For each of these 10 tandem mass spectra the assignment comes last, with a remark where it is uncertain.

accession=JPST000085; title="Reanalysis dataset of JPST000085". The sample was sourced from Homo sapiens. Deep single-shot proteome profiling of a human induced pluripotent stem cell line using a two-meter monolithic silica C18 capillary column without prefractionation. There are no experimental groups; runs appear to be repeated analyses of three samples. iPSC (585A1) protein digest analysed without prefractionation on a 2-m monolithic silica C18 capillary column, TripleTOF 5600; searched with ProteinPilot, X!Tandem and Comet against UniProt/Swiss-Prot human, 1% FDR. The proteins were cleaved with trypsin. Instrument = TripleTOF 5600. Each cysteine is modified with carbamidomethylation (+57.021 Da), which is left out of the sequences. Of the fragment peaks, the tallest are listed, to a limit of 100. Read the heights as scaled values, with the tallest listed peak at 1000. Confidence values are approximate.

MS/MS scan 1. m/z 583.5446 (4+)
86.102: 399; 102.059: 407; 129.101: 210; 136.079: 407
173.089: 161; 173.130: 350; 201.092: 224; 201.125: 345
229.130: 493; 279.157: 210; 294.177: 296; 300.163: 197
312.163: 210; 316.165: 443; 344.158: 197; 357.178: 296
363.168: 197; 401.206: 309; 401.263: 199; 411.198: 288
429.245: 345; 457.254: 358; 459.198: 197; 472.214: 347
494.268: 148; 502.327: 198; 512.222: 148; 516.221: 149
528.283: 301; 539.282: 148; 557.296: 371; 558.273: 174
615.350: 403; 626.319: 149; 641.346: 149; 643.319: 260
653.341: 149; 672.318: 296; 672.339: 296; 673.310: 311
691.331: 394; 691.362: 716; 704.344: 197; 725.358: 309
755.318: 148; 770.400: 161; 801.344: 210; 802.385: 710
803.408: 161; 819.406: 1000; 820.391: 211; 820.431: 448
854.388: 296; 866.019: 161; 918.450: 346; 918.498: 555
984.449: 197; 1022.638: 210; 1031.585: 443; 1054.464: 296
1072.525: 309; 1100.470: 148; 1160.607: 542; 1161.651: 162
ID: TVDLQDAEEAVELVQYAYFK
How sure: 90%
Explained intensity: 38%; Measured neutral mass: 2330.149 Da
Interpreted peaks: 819.406 -> y6 | 802.385 -> y6-NH3 | 1160.607 -> y9 | 229.130 -> y3++ | 136.079 -> imm Y | 691.331 -> y5 | 557.296 -> b5 | 173.130 -> a2 | 201.125 -> b2 | 725.358 -> b7-H2O | 528.283 -> y4 | 357.178 -> int(DLQ) | 1054.464 -> b10-H2O | 294.177 -> y2 | 672.318 -> b6 | 854.388 -> b8-H2O | 129.101 -> y1-H2O | 363.168 -> int(QYA) | 539.282 -> b5-H2O

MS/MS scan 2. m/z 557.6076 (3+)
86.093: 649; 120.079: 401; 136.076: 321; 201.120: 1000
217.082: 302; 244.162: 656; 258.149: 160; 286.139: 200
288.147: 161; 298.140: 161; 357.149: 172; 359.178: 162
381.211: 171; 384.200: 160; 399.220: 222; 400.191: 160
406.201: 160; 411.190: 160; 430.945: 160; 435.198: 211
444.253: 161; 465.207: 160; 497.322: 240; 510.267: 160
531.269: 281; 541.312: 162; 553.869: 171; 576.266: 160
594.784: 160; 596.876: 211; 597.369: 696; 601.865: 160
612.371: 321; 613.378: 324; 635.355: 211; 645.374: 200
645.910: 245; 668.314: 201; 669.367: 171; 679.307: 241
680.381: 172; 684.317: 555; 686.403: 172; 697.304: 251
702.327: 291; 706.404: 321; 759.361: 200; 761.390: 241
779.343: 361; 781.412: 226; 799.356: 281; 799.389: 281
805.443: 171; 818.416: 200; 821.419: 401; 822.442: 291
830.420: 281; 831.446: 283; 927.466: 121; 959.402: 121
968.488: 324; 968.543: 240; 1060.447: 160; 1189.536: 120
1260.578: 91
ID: SLIPSITCPFCTFK
How sure: 99%
Explained intensity: 24%; Measured neutral mass: 1669.801 Da
Interpreted peaks: 201.120 -> b2 | 86.093 -> imm L/I | 684.317 -> y5-H2O | 120.079 -> imm F | 702.327 -> y5 | 799.389 -> y6 | 679.307 -> y11++ | 400.191 -> y6++ | 1060.447 -> y8 | 959.402 -> y7 | 1260.578 -> y10

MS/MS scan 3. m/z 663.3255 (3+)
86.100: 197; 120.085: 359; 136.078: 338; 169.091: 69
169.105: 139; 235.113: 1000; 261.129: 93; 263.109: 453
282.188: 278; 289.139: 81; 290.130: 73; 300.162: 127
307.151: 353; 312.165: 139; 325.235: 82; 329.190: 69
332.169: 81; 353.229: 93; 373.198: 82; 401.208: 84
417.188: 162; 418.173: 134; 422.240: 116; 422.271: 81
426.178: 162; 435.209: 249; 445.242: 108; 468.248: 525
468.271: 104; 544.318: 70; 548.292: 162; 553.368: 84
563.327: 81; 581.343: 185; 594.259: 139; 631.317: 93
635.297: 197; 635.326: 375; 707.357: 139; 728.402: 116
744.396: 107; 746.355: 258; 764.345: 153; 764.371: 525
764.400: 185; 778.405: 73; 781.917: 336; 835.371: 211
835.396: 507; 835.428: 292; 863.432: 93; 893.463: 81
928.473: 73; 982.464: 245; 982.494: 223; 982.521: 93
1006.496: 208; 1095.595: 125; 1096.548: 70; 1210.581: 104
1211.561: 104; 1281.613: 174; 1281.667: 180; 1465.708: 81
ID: DFYPAIADLFAESLQCK
How sure: 99%
Explained intensity: 34%; Measured neutral mass: 1986.955 Da
Interpreted peaks: 764.371 -> y6 | 468.248 -> int(PAIAD) | 835.396 -> y7 | 635.326 -> y5 | 136.078 -> imm Y | 746.355 -> y6-H2O | 435.209 -> y3 | 982.464 -> y8 | 1006.496 -> b9 | 1281.613 -> y11 | 548.292 -> y4 | 594.259 -> b5 | 418.173 -> y3-NH3 | 1210.581 -> y10 | 863.432 -> y15++ | 1465.708 -> y13

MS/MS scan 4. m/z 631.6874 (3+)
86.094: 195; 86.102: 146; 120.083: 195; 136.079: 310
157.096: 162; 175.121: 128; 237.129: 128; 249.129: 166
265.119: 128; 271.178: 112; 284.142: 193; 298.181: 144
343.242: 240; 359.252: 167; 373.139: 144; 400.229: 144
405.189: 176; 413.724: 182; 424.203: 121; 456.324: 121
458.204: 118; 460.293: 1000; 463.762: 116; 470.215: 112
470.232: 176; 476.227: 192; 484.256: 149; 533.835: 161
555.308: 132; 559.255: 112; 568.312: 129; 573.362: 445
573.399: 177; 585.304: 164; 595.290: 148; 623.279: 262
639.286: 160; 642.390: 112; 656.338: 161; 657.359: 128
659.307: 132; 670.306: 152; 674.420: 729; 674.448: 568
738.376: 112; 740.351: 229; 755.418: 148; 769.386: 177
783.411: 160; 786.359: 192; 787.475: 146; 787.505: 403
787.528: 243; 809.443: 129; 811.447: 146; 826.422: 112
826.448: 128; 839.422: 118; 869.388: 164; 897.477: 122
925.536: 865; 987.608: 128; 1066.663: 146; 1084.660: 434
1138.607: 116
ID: TNIQQAVAAAPWWLPVK
How sure: 99%
Explained intensity: 19%; Measured neutral mass: 1892.040 Da
Interpreted peaks: 925.536 -> y7 | 343.242 -> y3 | 86.094 -> imm L/I | 585.304 -> b5 | 656.338 -> b6 | 755.418 -> b7 | 811.447 -> y6-NH3 | 826.448 -> b8 | 897.477 -> b9 | 456.324 -> y4 | 642.390 -> y5 | 738.376 -> b7-NH3

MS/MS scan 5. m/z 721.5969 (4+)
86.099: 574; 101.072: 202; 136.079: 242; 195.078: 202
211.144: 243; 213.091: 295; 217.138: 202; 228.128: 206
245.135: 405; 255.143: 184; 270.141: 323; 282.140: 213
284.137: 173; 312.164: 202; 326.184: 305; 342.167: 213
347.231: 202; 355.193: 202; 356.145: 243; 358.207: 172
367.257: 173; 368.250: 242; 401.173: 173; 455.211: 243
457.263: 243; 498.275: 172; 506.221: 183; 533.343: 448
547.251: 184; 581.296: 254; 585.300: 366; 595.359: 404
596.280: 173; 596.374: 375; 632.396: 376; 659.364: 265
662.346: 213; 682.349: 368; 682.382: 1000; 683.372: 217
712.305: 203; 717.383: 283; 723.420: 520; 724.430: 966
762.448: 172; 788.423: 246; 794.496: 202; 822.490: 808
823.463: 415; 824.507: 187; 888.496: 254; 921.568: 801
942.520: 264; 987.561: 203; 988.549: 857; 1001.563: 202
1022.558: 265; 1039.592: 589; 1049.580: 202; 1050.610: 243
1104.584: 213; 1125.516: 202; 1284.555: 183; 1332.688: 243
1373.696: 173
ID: (-17.03)-QGLLDAYHDGACCSLSIPFIPQNPAR
How sure: 60%
Lower-ranked matches: something else 40%
Measured neutral mass: 2882.358 Da
Interpreted peaks: 86.099 -> imm L/I | 585.300 -> y5 | 326.184 -> y3-NH3 | 1022.558 -> y9-NH3 | 942.520 -> y8 | 581.296 -> b6 | 282.140 -> b3 | 101.072 -> imm Q | 1284.555 -> b12

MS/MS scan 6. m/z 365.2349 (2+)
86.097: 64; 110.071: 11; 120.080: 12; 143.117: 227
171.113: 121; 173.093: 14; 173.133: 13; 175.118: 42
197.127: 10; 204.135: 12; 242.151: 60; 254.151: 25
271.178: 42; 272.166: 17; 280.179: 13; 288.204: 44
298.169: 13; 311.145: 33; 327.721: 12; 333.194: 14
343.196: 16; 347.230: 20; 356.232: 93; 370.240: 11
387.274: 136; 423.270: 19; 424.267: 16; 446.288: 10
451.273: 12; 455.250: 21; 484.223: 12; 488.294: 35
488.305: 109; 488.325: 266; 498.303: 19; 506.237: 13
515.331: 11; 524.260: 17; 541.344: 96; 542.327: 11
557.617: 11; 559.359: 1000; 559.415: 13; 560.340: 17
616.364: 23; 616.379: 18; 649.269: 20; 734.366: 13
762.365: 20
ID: GLATVIR
How sure: 99%
Explained intensity: 79%; Measured neutral mass: 728.455 Da
Interpreted peaks: 559.359 -> y5 | 488.325 -> y4 | 143.117 -> a2 | 387.274 -> y3 | 171.113 -> b2 | 541.344 -> y5-H2O | 356.232 -> parent-H2O++ | 86.097 -> imm L/I | 242.151 -> b3 | 288.204 -> y2 | 175.118 -> y1 | 271.178 -> y2-NH3 | 343.196 -> b4 | 173.093 -> int(AT) | 280.179 -> y5++ | 327.721 -> y6-H2O++ | 370.240 -> y3-NH3 | 542.327 -> y5-NH3

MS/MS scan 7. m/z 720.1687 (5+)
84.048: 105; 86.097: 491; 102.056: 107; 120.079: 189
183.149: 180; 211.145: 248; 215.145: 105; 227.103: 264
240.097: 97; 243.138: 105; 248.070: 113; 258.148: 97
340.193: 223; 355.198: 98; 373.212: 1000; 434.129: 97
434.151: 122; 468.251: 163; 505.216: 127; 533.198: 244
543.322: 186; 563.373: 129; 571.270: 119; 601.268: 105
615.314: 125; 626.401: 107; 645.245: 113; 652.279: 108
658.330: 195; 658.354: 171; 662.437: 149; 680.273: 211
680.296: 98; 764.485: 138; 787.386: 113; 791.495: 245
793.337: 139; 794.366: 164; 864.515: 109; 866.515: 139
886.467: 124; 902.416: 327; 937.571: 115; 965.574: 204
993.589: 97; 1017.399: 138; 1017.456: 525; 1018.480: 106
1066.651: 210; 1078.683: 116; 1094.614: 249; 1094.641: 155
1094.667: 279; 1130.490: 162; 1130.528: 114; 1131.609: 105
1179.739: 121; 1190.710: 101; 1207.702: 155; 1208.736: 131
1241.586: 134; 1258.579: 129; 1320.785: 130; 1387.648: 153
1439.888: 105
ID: CSEGVFLLTTTPRPVIVEPLEQLDDEDGLPEK
How sure: 90%
Explained intensity: 43%; Measured neutral mass: 3595.807 Da
Interpreted peaks: 373.212 -> y3 | 1017.456 -> y9 | 86.097 -> imm L/I | 902.416 -> y8 | 533.198 -> b5 | 680.273 -> b6 | 658.330 -> y6 | 120.079 -> imm F | 543.322 -> y5 | 1387.648 -> y12 | 662.437 -> int(PRPVIV) | 1258.579 -> y11 | 886.467 -> b16++ | 1130.528 -> y10 | 248.070 -> b2 | 787.386 -> y7 | 652.279 -> a6 | 102.056 -> imm E | 355.198 -> y3-H2O | 258.148 -> y2-H2O | 434.129 -> b4

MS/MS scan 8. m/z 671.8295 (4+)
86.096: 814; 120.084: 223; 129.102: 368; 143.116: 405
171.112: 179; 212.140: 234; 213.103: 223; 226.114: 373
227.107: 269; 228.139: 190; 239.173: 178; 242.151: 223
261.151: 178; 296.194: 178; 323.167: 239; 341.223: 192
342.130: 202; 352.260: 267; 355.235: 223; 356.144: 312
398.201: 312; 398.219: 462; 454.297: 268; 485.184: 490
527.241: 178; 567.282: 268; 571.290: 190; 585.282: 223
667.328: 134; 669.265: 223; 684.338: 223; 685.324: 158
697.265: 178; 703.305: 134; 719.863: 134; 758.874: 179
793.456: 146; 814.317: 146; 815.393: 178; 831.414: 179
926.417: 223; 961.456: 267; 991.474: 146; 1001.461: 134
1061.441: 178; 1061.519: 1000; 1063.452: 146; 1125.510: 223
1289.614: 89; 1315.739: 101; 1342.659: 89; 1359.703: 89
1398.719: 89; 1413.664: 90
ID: GLLGLPEEETELDNLTEFNTAHNK
How sure: 90%
Explained intensity: 39%; Measured neutral mass: 2683.289 Da
Interpreted peaks: 1061.519 -> y9 | 86.096 -> imm L/I | 398.219 -> y3 | 143.116 -> a2 | 129.102 -> y1-H2O | 356.144 -> int(PEE) | 454.297 -> b5 | 684.338 -> y6 | 341.223 -> b4 | 171.112 -> b2 | 758.874 -> y13++ | 831.414 -> y7 | 261.151 -> y2 | 667.328 -> parent-H2O++++ | 1342.659 -> parent++

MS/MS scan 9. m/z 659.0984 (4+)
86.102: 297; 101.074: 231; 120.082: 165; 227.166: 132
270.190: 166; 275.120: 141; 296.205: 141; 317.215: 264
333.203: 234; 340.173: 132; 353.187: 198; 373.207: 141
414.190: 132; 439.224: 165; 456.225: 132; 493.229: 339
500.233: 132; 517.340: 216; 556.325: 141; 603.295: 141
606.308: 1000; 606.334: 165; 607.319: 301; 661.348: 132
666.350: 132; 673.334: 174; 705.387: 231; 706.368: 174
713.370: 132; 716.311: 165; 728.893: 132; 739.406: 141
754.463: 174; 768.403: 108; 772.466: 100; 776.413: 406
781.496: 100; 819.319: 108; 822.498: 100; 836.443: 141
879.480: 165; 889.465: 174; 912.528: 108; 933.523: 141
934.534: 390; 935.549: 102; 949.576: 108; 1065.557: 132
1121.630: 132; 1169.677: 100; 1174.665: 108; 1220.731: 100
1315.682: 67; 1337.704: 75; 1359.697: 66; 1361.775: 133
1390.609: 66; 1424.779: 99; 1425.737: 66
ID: GAQTFWSVVNRLPLSSNAVLCWK
How sure: 90%
Explained intensity: 25%; Measured neutral mass: 2632.364 Da
Interpreted peaks: 606.308 -> y4 | 776.413 -> y6 | 493.229 -> y3 | 705.387 -> y5 | 353.187 -> y5++ | 120.082 -> imm F | 728.893 -> b13++ | 1359.697 -> b12

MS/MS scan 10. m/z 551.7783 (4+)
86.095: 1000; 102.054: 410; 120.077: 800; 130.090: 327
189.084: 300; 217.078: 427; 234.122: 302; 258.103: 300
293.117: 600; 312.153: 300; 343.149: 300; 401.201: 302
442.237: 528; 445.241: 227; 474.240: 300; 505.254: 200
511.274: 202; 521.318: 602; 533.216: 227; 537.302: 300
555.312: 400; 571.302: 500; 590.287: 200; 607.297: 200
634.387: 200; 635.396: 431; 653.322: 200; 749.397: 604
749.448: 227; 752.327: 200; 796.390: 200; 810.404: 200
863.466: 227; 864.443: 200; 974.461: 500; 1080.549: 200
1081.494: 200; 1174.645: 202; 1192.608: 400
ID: STAISLFYELSENDLNFIK
How sure: 90%
Explained intensity: 32%; Measured neutral mass: 2203.084 Da
Interpreted peaks: 86.095 -> imm L/I | 521.318 -> y4 | 442.237 -> b5-H2O | 102.054 -> imm E | 555.312 -> b6-H2O | 1192.608 -> y10 | 189.084 -> b2 | 863.466 -> y7 | 634.387 -> y5 | 864.443 -> y14-NH3++